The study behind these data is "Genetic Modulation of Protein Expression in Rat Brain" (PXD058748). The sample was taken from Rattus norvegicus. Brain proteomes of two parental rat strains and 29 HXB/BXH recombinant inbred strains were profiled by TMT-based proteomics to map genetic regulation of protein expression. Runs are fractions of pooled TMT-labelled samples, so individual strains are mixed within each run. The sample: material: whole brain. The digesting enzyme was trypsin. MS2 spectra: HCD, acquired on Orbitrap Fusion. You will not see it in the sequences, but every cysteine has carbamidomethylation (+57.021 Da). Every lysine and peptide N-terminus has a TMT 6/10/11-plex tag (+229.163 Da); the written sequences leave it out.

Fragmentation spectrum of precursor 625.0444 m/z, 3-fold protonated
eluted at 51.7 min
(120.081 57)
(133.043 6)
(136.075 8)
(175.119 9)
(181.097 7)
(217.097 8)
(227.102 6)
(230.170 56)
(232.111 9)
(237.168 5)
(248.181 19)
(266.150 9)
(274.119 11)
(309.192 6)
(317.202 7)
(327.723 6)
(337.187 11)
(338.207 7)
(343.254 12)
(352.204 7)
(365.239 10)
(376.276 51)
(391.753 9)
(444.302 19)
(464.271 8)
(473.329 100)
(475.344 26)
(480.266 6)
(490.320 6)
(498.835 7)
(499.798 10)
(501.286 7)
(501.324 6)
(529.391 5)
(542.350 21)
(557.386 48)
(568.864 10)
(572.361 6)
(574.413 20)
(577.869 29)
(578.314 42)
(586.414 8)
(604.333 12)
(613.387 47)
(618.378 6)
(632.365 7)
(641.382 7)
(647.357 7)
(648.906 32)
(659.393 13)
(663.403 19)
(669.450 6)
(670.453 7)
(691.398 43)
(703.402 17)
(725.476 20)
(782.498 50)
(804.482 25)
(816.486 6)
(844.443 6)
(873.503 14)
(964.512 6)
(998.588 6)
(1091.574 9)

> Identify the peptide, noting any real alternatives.
LTLPAGFSAAEIPK (confidence 0.99)

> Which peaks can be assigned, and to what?
376.28,y1
473.33,y2
237.17,y2^2
586.41,y3
343.25,b1
444.30,b2
557.39,b3
725.48,b5
782.50,b6
464.27,y7-NH3^2
998.59,b8-H2O
529.39,a3
120.08,imm. F
230.17,tag ion

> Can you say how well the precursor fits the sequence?
The mass error is -0.7 ppm, as the calculated m/z is 625.0448.

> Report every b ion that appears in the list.
b1, b2, b3, b5 and b6.